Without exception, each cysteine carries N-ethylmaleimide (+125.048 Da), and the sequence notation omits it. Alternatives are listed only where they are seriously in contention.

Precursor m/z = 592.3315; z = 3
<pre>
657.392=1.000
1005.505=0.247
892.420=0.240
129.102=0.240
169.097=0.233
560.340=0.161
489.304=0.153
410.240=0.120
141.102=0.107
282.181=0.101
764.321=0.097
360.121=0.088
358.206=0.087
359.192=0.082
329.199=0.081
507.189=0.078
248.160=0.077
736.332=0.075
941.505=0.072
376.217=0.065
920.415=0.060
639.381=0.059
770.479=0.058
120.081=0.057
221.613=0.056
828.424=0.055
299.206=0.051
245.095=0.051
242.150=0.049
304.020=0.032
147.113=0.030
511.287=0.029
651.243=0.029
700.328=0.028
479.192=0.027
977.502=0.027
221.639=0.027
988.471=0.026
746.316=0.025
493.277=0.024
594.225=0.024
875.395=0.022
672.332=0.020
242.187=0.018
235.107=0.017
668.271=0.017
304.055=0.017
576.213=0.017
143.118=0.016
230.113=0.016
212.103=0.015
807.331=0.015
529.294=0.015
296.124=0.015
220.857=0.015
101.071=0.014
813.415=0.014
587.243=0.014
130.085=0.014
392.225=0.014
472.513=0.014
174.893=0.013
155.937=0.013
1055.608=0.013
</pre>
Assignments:
147.113: y1
248.160: y2
376.217: y3
489.304: y4
560.340: y5
657.392: y6
329.199: y6++
770.479: y7
242.187: b2
892.420: b8
1005.505: b9
129.102: y1-H2O
130.085: y1-NH3
358.206: y3-H2O
359.192: y3-NH3
639.381: y6-H2O
828.424: b8-CH4SO
875.395: b8-NH3
941.505: b9-CH4SO
988.471: b9-NH3
141.102: int(PA-CO)
169.097: int(PA)
212.103: int(QT-H2O)
230.113: int(QT)
235.107: int(FS)
242.150: int(LQ)
245.095: int(PM[+15.9949])
282.181: int(IPA)
360.121: int(PM[+15.9949]D)
410.240: int(PALQ)
507.189: int(PM[+15.9949]DF)
511.287: int(PALQT)
594.225: int(PM[+15.9949]DFS)
651.243: int(PM[+15.9949]DFSG)
101.071: imm Q
120.081: imm F
Potential peptides:
  LKPM[+15.9949]DFSGIIPALQTK (prob. 0.99)
Elemental formula: C81H135N19O23S
Explained intensity: 83%
Cleavages seen: 9 of 15
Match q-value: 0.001
Order not shown by the fragments: L1-K2, P3-G8

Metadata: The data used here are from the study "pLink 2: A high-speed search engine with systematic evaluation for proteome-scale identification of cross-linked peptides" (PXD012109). The sample material stems from Escherichia coli. The sample: material: periplasmic proteins; medium: M9 medium; mixed: unlabeled and 15N-labeled cells; fraction: 7. Digestion: trypsin. Precursors were fragmented using HCD; instrument: Q Exactive.